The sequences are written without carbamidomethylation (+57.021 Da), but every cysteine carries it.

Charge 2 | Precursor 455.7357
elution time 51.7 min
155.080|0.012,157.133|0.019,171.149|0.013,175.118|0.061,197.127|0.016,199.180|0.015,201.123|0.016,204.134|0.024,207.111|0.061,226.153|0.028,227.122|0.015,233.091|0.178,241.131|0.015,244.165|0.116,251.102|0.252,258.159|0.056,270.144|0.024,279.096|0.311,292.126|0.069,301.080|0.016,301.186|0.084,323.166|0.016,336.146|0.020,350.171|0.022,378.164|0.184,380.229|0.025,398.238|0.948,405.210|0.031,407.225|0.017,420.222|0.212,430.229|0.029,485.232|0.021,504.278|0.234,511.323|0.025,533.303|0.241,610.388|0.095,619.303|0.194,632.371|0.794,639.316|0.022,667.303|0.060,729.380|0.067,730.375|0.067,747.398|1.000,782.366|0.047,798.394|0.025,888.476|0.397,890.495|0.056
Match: YDVIPGPK + a sodium ion in place of a proton (+21.982 Da) (site open)
Confidence in the match: 0.90
Precursor neutral mass: 909.457 Da
Ions assigned:
155.080|0.012 none,157.133|0.019 none,171.149|0.013 none,175.118|0.061 none,197.127|0.016 none,199.180|0.015 none,201.123|0.016 none,204.134|0.024 none,207.111|0.061 none,226.153|0.028 y2-18,227.122|0.015 none,233.091|0.178 none,241.131|0.015 none,244.165|0.116 y2,251.102|0.252 none,258.159|0.056 none,270.144|0.024 none,279.096|0.311 none,292.126|0.069 none,301.080|0.016 b2,301.186|0.084 y3,323.166|0.016 none,336.146|0.020 none,350.171|0.022 internal-D[+21.9819]VI,378.164|0.184 none,380.229|0.025 y4-18,398.238|0.948 y4,405.210|0.031 none,407.225|0.017 none,420.222|0.212 none,430.229|0.029 none,485.232|0.021 none,504.278|0.234 none,511.323|0.025 y5,533.303|0.241 none,610.388|0.095 y6,619.303|0.194 none,632.371|0.794 none,639.316|0.022 none,667.303|0.060 b6,729.380|0.067 none,730.375|0.067 y7-17,747.398|1.000 y7,782.366|0.047 none,798.394|0.025 none,888.476|0.397 none,890.495|0.056 none

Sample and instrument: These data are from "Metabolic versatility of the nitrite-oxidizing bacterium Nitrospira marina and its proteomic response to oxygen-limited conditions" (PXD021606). Sample origin: Nitrospira marina Nb-295. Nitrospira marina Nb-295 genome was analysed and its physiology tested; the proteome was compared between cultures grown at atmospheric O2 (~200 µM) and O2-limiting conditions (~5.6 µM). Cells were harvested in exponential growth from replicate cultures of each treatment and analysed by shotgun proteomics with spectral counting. Conditions of this sample: strain: Nb-295; material: cells. Proteins were proteolysed with trypsin. Mass spectrometer used: Q Exactive.